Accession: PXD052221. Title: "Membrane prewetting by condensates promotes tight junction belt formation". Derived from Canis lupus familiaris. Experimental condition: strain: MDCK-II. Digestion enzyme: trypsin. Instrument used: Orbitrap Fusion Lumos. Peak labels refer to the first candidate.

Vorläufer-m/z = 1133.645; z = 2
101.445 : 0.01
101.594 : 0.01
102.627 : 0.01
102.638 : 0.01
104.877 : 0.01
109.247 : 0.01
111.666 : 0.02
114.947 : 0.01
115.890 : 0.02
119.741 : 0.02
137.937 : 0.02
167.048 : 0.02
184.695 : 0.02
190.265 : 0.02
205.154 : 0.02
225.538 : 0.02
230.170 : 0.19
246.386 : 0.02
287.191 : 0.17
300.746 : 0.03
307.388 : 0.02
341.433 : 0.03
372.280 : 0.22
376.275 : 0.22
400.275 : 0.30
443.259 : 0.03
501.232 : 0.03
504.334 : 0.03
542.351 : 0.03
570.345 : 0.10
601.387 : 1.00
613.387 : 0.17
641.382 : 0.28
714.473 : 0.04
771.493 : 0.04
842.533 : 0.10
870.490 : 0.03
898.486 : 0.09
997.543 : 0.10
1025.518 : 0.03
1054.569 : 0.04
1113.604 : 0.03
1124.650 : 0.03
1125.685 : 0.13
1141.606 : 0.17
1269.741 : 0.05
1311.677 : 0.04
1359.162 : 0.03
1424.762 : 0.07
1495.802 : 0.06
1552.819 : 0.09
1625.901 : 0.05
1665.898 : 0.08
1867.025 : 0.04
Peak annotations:
cleaved tag	230.170
b1	287.191
a2	372.280
y1	376.275
b2	400.275
int. P(ox)GSVGS	501.232
y2	504.334
a4	542.351
b4	570.345
y3	601.387
a5	613.387
b5	641.382
y4	714.473
y5	771.493
y6	842.533
a8	870.490
b8	898.486
b9	997.543
b10	1054.569
a11	1113.604
parent-H2O++	1124.650
y9	1125.685
b11	1141.606
y11	1269.741
b13	1311.677
b14	1424.762
b15	1495.802
b16	1552.819
y15	1625.901
b17	1665.898
y18	1867.025
First choice: (tmt)-GLP(ox)GAP(ox)GSVGSP(ox)GIAGIPQK(tmt) (fair, 75%)
Observed mass: 2265.275 Da